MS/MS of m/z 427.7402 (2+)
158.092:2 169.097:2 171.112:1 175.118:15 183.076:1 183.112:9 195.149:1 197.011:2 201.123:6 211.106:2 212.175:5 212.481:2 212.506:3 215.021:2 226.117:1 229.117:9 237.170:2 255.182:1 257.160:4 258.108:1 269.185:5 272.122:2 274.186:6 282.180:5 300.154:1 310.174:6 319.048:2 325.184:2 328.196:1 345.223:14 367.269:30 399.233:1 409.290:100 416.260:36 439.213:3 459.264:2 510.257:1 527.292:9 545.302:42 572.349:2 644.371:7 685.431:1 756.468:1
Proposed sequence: [Gln->pyro-Glu]-QVVEAAVR
Confidence in the match: confident
Mods: cyclisation to pyroglutamate on the N-terminus; Precursor error: +0.1 ppm; Explained intensity: 52%; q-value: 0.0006; Residues whose order the peaks leave open: Q1-V2
Annotated peaks:
| m/z | ion |
|---|---|
| 175.118 | y(1) |
| 274.186 | y(2) |
| 345.223 | y(3) |
| 416.260 | y(4) |
| 545.302 | y(5) |
| 644.371 | y(6) |
| 211.106 | b(2) |
| 310.174 | b(3) |
| 439.213 | b(4) |
| 510.257 | b(5) |
| 158.092 | y(1)-17 |
| 257.160 | y(2)-17 |
| 328.196 | y(3)-17 |
| 399.233 | y(4)-17 |
| 527.292 | y(5)-18 |
| 183.112 | a(2) |
| 282.180 | a(3) |
| 171.112 | internal AV |
| 201.123 | internal VE-28 |
| 229.117 | internal VE |
| 272.122 | internal EAA |
| 300.154 | internal VEA |

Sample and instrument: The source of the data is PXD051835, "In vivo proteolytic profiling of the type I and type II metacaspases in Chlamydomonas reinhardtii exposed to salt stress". Sample: Chlamydomonas reinhardtii. Experimental condition: material: cells; extract: N-terminal peptides enriched by strong cation exchange; mix: wild type (light label) and metacaspase mutant (heavy label). Proteolysis was carried out with trypsin. Fragmentation by HCD; spectra measured on Q Exactive HF.